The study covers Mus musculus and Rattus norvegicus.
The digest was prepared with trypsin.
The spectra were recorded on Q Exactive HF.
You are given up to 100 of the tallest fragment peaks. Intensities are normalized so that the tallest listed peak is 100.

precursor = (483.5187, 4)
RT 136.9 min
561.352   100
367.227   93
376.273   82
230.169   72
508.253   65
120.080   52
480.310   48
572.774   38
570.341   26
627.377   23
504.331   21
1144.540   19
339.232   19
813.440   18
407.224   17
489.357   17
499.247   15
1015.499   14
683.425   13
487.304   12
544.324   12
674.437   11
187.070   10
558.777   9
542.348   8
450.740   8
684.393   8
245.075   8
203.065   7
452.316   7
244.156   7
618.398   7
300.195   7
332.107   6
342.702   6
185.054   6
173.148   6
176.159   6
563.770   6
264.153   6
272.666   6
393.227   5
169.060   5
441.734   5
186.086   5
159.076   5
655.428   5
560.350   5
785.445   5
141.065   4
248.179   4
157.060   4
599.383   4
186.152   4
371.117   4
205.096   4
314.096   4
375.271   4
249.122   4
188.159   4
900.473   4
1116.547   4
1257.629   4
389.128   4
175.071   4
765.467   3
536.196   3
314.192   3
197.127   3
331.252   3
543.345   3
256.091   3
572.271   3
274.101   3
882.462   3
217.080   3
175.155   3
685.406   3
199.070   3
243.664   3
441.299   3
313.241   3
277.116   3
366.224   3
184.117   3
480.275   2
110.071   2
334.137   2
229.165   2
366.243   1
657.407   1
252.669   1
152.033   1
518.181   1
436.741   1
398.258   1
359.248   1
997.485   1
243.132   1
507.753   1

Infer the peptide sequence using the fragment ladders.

Neutral precursor mass: 1930.046 Da, from m/z 483.5187 at charge 4+.

The y-ion series, read from the C-terminus, with a start of 19.018 (water plus a proton):
y1 376.273: +357.255 = K(+229.16)
y2 504.331: +128.058 = Q
y3 561.352: +57.021 = G
y4 674.437: +113.085 = L/I
From the last y ion to the whole peptide (MH+): 1256.62 = a gap that this step does not resolve

b ladder from the N-terminus, baseline proton = 1.007:
b1 367.227: +366.220 = H with the terminal +229.16
b2 480.310: +113.083 = L/I
b3 627.377: +147.067 = F
b4 684.393: +57.016 = G
b5 813.440: +129.047 = E
b6 900.473: +87.033 = S
b7 1015.499: +115.026 = D
b8 1144.540: +129.041 = E
b9 1257.629: +113.089 = L/I

Peptide: [TMT6plex]-HIFGESDELIGQK[TMT6plex] | calculated mass: 1930.057 Da. Note that the steps do not separate L from I.

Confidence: 99%
Labelled peaks: [(561.352, "y(3)"), (367.227, "b(1)"), (376.273, "y(1)"), (230.169, "whole tag"), (508.253, "b(7)(2+)"), (120.080, "imm(F)"), (480.310, "b(2)"), (572.774, "b(8)(2+)"), (627.377, "b(3)"), (504.331, "y(2)"), (1144.540, "b(8)"), (339.232, "a(1)"), (813.440, "b(5)"), (407.224, "b(5)(2+)"), (499.247, "b(7)-18(2+)"), (1015.499, "b(7)"), (487.304, "y(2)-17"), (544.324, "y(3)-17"), (674.437, "y(4)"), (187.070, "int. GE"), (450.740, "b(6)(2+)"), (684.393, "b(4)"), (245.075, "int. DE"), (203.065, "int. SD"), (452.316, "a(2)"), (244.156, "y(2)-17(2+)"), (332.107, "int. ESD"), (342.702, "b(4)(2+)"), (185.054, "int. SD-18"), (563.770, "b(8)-18(2+)"), (272.666, "y(3)-17(2+)"), (169.060, "int. GE-18"), (441.734, "b(6)-18(2+)"), (186.086, "int. GQ"), (159.076, "int. GE-28"), (785.445, "a(5)"), (599.383, "a(3)"), (205.096, "int. FG"), (314.096, "int. ESD-18"), (900.473, "b(6)"), (1116.547, "a(8)"), (1257.629, "b(9)"), (389.128, "int. GESD"), (175.071, "int. SD-28"), (314.192, "b(3)(2+)"), (543.345, "y(3)-18"), (256.091, "int. GES-18"), (274.101, "int. GES"), (882.462, "b(6)-18"), (217.080, "int. ES"), (199.070, "int. ES-18"), (184.117, "b(1)(2+)"), (110.071, "imm(H)"), (334.137, "int. FGE"), (657.407, "y(4)-17"), (252.669, "y(2)(2+)"), (359.248, "y(1)-17"), (997.485, "b(7)-18"), (243.132, "int. EL")]